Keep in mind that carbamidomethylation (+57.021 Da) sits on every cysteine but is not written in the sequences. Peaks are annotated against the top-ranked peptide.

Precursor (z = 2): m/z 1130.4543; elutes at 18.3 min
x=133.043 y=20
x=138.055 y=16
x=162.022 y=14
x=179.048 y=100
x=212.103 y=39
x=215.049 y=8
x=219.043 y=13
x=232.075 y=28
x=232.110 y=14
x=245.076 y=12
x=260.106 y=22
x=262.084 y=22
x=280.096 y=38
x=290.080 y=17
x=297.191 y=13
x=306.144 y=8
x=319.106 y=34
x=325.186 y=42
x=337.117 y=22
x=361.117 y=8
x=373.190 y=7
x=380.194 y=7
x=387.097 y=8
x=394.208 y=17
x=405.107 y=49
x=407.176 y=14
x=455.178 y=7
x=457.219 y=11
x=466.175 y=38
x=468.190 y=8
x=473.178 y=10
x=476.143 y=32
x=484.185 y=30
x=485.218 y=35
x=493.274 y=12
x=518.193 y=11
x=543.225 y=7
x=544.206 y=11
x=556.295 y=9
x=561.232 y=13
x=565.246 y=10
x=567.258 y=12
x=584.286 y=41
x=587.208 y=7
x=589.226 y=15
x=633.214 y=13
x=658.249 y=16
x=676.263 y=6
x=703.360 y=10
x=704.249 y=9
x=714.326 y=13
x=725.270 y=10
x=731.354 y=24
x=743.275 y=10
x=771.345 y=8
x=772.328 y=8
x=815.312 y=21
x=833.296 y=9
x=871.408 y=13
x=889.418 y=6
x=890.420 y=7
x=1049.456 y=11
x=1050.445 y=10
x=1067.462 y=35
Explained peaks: 179.048 -> y(1) | 280.096 -> y(2) | 337.117 -> y(3) | 484.185 -> y(4) | 1067.462 -> y(9) | 232.075 -> b(2) | 361.117 -> b(3) | 476.143 -> b(4) | 589.226 -> b(5) | 704.249 -> b(6) | 833.296 -> b(7) | 262.084 -> y(2)-H2O | 319.106 -> y(3)-H2O | 466.175 -> y(4)-H2O | 565.246 -> y(5)-H2O | 725.270 -> y(6)-H2O | 1049.456 -> y(9)-H2O | 1050.445 -> y(9)-NH3 | 561.232 -> a(5) | 676.263 -> a(6) | 212.103 -> PN internal | 232.110 -> CV-CO internal | 245.076 -> ED internal | 260.106 -> CV internal | 290.080 -> CE internal | 306.144 -> FGT internal | 325.186 -> LPN internal | 373.190 -> ICV internal | 387.097 -> CED-H2O internal | 405.107 -> CED internal | 407.176 -> CVF internal | 485.218 -> PNIC internal | 518.193 -> CEDI internal | 584.286 -> PNICV internal | 731.354 -> PNICVF internal | 133.043 -> C(cam) immonium
Plausible peptides: {"ACEDIDECSLPNICVFGTC": 0.99}
PTMs: only the fixed ones | Molecular formula: C91H142N24O35S4 | Theoretical neutral mass: 2258.8952 Da | Matched intensity: 73% | Bonds covered: 11 of 18 | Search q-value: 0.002 | From protein: Fibrillin-1 (FBN1, P35555) | Residues: 1443-1461 | Observed mass: 2258.894 Da | Residues the ladder does not order: A1-C2, C8-L10, P11-V15

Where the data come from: organism=Homo sapiens. Sample conditions: strain: HEK293T; material: recombinant protein purified from conditioned medium; genotype: wild type; protein: FBN1 N-terminal fragment. Protease for the digest: trypsin. Fragmentation was carried out by HCD, with Q Exactive as the instrument.